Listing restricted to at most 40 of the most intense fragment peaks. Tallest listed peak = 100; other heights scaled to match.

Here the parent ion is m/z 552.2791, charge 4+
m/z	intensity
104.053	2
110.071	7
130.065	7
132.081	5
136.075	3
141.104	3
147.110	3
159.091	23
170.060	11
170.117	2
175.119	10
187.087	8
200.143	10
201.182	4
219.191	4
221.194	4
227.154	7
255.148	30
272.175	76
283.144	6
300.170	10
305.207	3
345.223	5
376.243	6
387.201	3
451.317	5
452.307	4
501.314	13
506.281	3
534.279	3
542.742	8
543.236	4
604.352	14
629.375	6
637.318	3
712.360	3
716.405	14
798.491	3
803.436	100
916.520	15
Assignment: TLRPDEPTLVPGEHMEGTAR
Assignment confidence: 60%
Lower-ranked matches: anything else - 40%
Assignments:
ion	m/z
y1	175.119
y10^2	542.742
b6	712.360
y4-17	387.201
immonium M	104.053
immonium H	110.071

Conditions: Sample: Penaeus vannamei. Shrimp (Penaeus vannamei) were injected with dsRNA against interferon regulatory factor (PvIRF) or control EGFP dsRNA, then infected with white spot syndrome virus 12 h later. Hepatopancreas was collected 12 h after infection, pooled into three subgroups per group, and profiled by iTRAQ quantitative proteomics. Sample conditions: material: hepatopancreas; treatment: white spot syndrome virus infection; time: 12 h post infection. Proteolysis: trypsin. Source instrument: Q Exactive HF.